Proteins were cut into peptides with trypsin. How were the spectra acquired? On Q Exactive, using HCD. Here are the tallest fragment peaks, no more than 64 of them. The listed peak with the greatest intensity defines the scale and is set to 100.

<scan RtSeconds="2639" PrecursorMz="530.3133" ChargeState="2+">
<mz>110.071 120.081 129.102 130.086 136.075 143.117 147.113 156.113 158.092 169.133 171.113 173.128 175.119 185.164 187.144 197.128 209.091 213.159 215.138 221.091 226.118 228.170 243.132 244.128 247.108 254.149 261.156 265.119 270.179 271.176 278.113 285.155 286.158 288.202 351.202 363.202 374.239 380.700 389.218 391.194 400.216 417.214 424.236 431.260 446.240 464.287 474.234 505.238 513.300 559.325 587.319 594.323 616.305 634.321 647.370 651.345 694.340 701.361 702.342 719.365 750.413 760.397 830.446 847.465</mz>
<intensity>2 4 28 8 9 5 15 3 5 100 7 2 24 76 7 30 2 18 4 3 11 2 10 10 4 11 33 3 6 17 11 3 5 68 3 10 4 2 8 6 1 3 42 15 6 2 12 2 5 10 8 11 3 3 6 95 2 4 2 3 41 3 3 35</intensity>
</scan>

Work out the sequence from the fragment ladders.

Neutral precursor mass: 1058.612 Da, from m/z 530.3133 at charge 2+.

y ions in order from the C-terminus, measured from water plus a proton (19.018):
y1 147.113: +128.095 = K
y2 261.156: +114.043 = N
y3 374.239: +113.083 = L/I
y4 431.260: +57.021 = G
y5 594.323: +163.063 = Y
y6 651.345: +57.022 = G
y7 750.413: +99.068 = V
y8 847.465: +97.052 = P
End of the y ladder to MH+: 212.15 = a gap that may be L/I + V (this step gives no order)

Putting the steps together: [gap 212.15]PVGYGLNK. This is not a full sequence. L is written for L/I.

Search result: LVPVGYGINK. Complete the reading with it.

Gap 212.15 -> LV (212.152)
The whole peptide comes to 1058.612 Da, against 1058.612 measured.

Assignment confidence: 0.99
Marked peaks: 169.133 int(VP-CO) | 651.345 y6+ | 185.164 a2+ | 424.236 y8++ | 750.413 y7+ | 847.465 y8+ | 261.156 y2+ | 197.128 int(VP) | 129.102 y1-H2O+ | 213.159 b2+ | 431.260 y4+ | 147.113 y1+ | 474.234 int(PVGYG) | 254.149 int(PVG) | 278.113 int(GYG) | 594.323 y5+ | 244.128 y2-NH3+ | 136.075 immonium Y | 130.086 y1-NH3+ | 587.319 int(PVGYGI) | 171.113 int(GI) | 391.194 int(GYGI) | 143.117 int(GI-CO) | 374.239 y3+ | 417.214 int(PVGY) | 285.155 int(GIN) | 221.091 int(GY) | 634.321 y6-NH3+ | 830.446 y8-NH3+